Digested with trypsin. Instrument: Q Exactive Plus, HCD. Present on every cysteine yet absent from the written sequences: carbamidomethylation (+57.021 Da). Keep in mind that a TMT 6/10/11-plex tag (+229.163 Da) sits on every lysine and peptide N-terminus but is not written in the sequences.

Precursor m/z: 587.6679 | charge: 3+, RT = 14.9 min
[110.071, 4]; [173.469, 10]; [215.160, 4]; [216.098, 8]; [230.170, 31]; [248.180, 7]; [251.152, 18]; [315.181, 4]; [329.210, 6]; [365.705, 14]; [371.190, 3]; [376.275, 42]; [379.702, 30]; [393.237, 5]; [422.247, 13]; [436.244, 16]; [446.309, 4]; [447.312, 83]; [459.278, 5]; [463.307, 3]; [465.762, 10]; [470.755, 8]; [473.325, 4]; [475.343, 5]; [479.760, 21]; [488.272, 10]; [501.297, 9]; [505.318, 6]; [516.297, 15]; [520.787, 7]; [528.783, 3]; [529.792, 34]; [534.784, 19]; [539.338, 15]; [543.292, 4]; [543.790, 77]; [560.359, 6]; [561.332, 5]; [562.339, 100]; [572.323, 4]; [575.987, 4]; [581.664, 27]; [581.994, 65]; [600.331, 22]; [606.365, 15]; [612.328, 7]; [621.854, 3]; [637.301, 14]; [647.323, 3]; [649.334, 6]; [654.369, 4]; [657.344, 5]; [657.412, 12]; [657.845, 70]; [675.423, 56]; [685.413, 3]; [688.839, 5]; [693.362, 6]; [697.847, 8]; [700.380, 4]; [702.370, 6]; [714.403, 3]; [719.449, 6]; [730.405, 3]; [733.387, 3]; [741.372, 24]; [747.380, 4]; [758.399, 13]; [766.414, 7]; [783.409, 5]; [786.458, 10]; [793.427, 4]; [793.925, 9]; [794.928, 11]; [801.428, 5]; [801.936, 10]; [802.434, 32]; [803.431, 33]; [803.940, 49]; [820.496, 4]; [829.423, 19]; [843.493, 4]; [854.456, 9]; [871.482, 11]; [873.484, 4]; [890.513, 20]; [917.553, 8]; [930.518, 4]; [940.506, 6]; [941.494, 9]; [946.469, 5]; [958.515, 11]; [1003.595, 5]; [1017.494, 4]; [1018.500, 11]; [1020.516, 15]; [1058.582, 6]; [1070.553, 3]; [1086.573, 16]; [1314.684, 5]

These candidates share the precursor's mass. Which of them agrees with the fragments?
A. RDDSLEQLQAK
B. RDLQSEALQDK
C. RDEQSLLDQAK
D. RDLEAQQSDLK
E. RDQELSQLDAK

E, that is, RDQELSQLDAK. A count of matched b and y ions gives 7 for A, 6 for B, 12 for C, 4 for D and 21 for E.

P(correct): 0.99
Annotation:
376.275  y1+
447.312  y2+
562.339  y3+
675.423  y4+
890.513  y6+
1003.595  y7+
501.297  b2+
251.152  b2++
315.181  b3++
758.399  b4+
379.702  b4++
871.482  b5+
436.244  b5++
958.515  b6+
479.760  b6++
1086.573  b7+
543.790  b7++
600.331  b8++
1314.684  b9+
657.845  b9++
693.362  b10++
657.412  y4-H2O+
329.210  y4-H2O++
786.458  y5-NH3+
393.237  y5-H2O++
873.484  y6-NH3+
612.328  b3-NH3+
741.372  b4-NH3+
371.190  b4-NH3++
854.456  b5-NH3+
940.506  b6-H2O+
941.494  b6-NH3+
470.755  b6-H2O++
534.784  b7-H2O++
649.334  b9-NH3++
730.405  a4+
843.493  a5+
930.518  a6+
1058.582  a7+
581.664  p-H2O+++
581.994  p-NH3+++
216.098  internal SQ
230.170  whole tag